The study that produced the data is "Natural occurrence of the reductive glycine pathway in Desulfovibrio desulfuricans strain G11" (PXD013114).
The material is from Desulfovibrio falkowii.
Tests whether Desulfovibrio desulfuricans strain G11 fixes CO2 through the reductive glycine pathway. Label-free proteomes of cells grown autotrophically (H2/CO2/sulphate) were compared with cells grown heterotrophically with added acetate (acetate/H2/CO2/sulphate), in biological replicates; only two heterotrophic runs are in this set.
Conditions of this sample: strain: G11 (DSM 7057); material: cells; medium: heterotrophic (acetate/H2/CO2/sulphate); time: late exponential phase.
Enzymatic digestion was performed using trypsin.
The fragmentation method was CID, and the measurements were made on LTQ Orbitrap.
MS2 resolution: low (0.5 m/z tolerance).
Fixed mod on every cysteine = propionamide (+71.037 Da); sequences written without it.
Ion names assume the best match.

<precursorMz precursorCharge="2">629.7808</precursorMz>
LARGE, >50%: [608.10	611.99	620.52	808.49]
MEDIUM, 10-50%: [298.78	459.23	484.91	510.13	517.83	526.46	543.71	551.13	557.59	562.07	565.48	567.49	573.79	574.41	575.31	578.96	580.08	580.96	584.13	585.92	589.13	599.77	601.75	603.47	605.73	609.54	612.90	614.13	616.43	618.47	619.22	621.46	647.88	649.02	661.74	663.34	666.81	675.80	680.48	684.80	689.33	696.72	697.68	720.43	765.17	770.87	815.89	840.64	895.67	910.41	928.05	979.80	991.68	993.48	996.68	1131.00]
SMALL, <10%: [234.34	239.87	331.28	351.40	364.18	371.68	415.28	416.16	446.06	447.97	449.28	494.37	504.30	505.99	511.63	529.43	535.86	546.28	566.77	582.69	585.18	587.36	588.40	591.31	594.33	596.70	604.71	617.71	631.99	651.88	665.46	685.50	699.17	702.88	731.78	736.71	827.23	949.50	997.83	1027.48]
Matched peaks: [(331.28, "y3+"), (364.18, "b3+"), (494.37, "y4+"), (609.54, "y5+"), (620.52, "p-H2O++"), (680.48, "y6+"), (808.49, "y7+"), (895.67, "y8+"), (910.41, "b8-H2O+"), (996.68, "y9+"), (997.83, "y9+ M+1"), (1027.48, "b9+")]
Best match: MMTSQADYVGR
Estimated confidence: 99%
Calculated mass: 1257.5482 Da; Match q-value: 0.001; Precursor neutral mass: 1257.547 Da